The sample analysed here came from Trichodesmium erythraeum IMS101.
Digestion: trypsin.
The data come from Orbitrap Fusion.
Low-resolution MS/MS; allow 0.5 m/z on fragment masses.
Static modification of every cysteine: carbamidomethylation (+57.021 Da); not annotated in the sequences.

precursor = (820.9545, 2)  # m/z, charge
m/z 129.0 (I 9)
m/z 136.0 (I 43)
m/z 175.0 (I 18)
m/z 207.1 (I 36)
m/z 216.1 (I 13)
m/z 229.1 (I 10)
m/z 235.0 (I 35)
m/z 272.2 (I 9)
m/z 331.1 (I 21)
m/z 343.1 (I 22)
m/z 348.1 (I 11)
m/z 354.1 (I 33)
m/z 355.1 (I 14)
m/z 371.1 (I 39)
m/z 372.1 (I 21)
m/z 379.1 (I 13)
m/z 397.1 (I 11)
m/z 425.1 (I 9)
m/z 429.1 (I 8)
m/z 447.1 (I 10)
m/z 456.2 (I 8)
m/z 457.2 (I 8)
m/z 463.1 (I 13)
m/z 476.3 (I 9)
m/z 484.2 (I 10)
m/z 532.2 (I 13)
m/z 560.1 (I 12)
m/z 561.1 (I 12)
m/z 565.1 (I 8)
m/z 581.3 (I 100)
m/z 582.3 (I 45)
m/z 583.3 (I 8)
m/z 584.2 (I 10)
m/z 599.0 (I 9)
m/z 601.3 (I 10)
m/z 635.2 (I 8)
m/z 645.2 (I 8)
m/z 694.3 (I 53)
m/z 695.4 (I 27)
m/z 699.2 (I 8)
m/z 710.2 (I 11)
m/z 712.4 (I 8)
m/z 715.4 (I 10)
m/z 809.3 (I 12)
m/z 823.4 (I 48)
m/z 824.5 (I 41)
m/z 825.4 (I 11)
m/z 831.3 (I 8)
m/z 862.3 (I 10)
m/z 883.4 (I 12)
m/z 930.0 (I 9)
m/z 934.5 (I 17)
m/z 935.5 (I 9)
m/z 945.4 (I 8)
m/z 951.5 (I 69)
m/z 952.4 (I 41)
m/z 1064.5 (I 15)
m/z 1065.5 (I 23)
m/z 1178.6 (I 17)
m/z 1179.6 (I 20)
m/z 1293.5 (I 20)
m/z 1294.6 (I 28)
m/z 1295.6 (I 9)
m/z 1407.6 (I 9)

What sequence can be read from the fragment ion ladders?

Precursor m/z 820.9545, charge 2+, neutral mass 1639.894 Da.

y series read C-terminus first; origin at water plus a proton (19.018):
y1 175.0: +156.0 = R
y3 371.1: +196.1 = a gap that could be P + V
y4 484.2: +113.1 = L/I
y5 581.3: +97.1 = P
y6 694.3: +113.0 = L/I
y7 823.4: +129.1 = E
y8 951.5: +128.1 = K/Q
y9 1064.5: +113.0 = L/I
y10 1178.6: +114.1 = N
y11 1293.5: +114.9 = D
Gap from the last y ion to MH+: 347.4 = unidentified residues

b series, read from the N-terminus, beginning at a proton (1.007):
b2 235.0: +234.0 = a gap that could be A + Y, or F + S, or H + P, or M(+15.99) + S
b3 348.1: +113.1 = L/I
b4 463.1: +115.0 = D

What the steps support is [234.0 Da]LDNL(K/Q)ELPL[196.1 Da]R; they leave the rest open. Read L as L or I.

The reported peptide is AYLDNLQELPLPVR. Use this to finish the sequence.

AY weighs 234.100, for the gap of 234.0.
PV weighs 196.121, for the gap of 196.1.
The peptide's calculated mass is 1639.893 Da.

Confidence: almost certain, 99%
Peak annotations: 136.0 -> Y immonium; 175.0 -> y1; 207.1 -> a2; 235.0 -> b2; 348.1 -> b3; 371.1 -> y3; 463.1 -> b4; 476.3 -> y8^2; 484.2 -> y4; 560.1 -> b5-NH3; 581.3 -> y5; 582.3 -> y5 isotope; 694.3 -> y6; 695.4 -> y6 isotope; 823.4 -> y7; 934.5 -> y8-NH3; 935.5 -> y8-NH3 isotope; 951.5 -> y8; 952.4 -> y8 isotope; 1064.5 -> y9; 1178.6 -> y10; 1293.5 -> y11